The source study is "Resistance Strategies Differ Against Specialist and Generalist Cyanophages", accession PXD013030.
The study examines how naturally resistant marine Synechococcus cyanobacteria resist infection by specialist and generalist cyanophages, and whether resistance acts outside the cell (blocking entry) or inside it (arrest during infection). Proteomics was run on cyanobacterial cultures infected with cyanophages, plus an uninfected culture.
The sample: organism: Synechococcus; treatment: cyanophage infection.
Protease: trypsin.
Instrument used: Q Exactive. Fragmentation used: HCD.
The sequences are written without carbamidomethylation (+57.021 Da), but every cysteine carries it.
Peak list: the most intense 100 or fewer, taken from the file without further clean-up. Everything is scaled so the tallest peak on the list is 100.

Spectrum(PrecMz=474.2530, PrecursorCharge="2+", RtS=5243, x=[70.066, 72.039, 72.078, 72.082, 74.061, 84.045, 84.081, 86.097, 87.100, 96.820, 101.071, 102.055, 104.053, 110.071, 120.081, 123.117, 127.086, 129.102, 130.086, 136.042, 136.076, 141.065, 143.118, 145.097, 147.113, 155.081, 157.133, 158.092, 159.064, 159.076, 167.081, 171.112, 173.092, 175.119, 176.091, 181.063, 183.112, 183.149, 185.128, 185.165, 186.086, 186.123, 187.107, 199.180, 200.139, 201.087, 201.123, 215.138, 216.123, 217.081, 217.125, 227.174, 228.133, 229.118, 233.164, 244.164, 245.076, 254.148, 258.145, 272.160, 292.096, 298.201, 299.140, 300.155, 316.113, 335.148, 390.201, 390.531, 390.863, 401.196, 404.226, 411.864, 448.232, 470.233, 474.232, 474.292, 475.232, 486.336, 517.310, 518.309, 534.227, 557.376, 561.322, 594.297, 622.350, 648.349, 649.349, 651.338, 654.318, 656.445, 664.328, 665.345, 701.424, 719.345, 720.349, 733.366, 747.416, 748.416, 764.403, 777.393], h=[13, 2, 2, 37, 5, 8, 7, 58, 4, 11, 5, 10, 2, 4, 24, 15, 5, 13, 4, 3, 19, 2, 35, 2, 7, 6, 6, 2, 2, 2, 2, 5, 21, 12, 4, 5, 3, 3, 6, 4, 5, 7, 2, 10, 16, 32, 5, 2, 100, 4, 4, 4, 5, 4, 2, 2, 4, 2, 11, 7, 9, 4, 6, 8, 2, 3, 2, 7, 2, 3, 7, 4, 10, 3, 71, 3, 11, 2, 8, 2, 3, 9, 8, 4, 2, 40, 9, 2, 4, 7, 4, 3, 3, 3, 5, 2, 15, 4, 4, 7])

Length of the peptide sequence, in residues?
8 residues long.

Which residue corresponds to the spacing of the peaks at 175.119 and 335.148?
The observed gap, 160.029, agrees with the residue mass of cysteine (C) with carbamidomethylation, 160.031.

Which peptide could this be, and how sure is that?
AEVSLICR (0.99)

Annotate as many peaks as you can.
86.10 = imm. L/I, 648.35 = y(5), 72.08 = imm. V, 201.09 = b(2), 173.09 = a(2), 747.42 = y(6), 175.12 = y(1), 102.06 = imm. E, 448.23 = y(3), 649.35 = y(5) M+1, 300.16 = b(3), 84.05 = imm. E-H2O, 561.32 = y(4), 272.16 = a(3), 87.10 = imm. L/I M+1, 748.42 = y(6) M+1, 335.15 = y(2), 158.09 = y(1)-NH3

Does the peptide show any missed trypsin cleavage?
No missed sites.

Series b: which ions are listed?
b2 and b3.